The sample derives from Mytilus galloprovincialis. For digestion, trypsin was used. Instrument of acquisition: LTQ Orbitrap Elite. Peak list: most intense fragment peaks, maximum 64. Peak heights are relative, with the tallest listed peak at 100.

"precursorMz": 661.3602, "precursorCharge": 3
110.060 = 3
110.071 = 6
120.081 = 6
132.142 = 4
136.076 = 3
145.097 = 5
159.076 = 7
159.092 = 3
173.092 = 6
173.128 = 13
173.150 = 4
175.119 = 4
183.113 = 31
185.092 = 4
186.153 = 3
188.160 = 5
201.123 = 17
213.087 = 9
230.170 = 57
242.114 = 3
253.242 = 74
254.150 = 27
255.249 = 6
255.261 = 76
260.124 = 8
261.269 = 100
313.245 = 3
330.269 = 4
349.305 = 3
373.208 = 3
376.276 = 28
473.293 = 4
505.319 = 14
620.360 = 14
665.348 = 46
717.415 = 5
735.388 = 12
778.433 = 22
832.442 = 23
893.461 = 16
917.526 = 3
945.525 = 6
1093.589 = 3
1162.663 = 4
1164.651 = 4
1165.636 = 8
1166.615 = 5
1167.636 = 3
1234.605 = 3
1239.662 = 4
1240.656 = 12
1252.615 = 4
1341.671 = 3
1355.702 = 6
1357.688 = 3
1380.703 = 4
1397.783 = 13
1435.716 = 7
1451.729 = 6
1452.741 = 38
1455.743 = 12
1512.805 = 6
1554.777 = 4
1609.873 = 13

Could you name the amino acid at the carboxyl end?
Lysine (K).

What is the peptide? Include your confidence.
#1 LSATPDFK[TMT6plex]DIC[Carbamidomethyl]EK[TMT6plex] | 99%

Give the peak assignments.
ion	m/z
immonium F	120.08
a2+	173.13
b2-H2O+	183.11
b2+	201.12
tag ion	230.17
int SAT-H2O	242.11
b3-H2O+	254.15
int SAT	260.12
b4+	373.21
y1+	376.28
y2+	505.32
int DFK[TMT6plex]	620.36
y3+	665.35
int PDFK[TMT6plex]	717.42
int DFK[TMT6plex]D	735.39
y4+	778.43
int PDFK[TMT6plex]D	832.44
y5+	893.46
int PDFK[TMT6plex]DI	945.53
y7+	1397.78
y8+	1512.81
y9+	1609.87